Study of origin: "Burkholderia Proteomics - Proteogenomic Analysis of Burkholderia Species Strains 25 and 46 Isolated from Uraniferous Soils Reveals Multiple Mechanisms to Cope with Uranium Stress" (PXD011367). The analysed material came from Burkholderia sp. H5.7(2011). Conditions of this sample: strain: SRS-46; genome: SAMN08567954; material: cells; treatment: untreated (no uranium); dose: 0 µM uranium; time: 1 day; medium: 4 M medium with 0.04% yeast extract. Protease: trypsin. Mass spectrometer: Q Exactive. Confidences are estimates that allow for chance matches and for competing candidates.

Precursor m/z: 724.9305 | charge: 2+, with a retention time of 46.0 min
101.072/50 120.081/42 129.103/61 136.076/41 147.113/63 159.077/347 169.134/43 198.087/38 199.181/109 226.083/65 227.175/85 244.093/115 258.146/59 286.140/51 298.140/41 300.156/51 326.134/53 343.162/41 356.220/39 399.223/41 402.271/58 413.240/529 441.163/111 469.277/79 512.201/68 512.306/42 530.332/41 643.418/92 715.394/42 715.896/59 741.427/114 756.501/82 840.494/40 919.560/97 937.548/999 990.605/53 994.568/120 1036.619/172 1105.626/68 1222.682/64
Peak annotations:
199.181: a2
227.175: b2
258.146: int. E[Carbamidomethyl]V-CO
286.140: int. E[Carbamidomethyl]V
300.156: int. LE[Carbamidomethyl]
356.220: int. ELI
399.223: int. LE[Carbamidomethyl]V
413.240: b3
469.277: y9^2
512.306: b4
741.427: y7
840.494: y8
937.548: y9
1036.619: y10
1222.682: y11
Possible identities: {"ILE[Carbamidomethyl]VPVGPELIGR": "40%"}